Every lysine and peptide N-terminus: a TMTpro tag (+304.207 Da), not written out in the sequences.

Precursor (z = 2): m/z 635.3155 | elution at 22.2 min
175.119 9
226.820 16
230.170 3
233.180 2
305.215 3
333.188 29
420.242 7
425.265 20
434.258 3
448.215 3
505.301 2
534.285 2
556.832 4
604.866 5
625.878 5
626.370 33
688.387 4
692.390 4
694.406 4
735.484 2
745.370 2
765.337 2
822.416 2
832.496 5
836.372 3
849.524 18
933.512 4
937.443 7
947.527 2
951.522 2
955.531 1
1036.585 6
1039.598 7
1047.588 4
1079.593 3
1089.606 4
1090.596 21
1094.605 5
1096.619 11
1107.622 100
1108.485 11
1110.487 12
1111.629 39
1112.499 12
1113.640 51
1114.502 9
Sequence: EATSEDGTR (confidence 90%)
Monoisotopic mass: 1268.6169 Da
Precursor mass error: -0.4 ppm
Explained intensity: 12%
Bond coverage: 5 of 8
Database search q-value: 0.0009
Protein match: ABC-type organic solvent transporter, solute-binding periplasmic protein (Bd3120, Q6MIN3)
Taxon: Bdellovibrio bacteriovorus
Observed mass: 1268.616 Da
Residues the ladder does not order: T3-E5, G7-T8
Interpreted peaks: 175.119 [y1], 305.215 [cleaved tag], 333.188 [y3], 434.258 [b1], 448.215 [y4], 765.337 [y7], 822.416 [b5], 836.372 [y8], 937.443 [b6]

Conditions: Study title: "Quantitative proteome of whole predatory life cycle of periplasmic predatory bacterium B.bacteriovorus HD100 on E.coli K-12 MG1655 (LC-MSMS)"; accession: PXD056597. In terms of species, the sample is from Bdellovibrio bacteriovorus HD100. The peptides come from proteins digested with trypsin. The instrument was Orbitrap Fusion Lumos.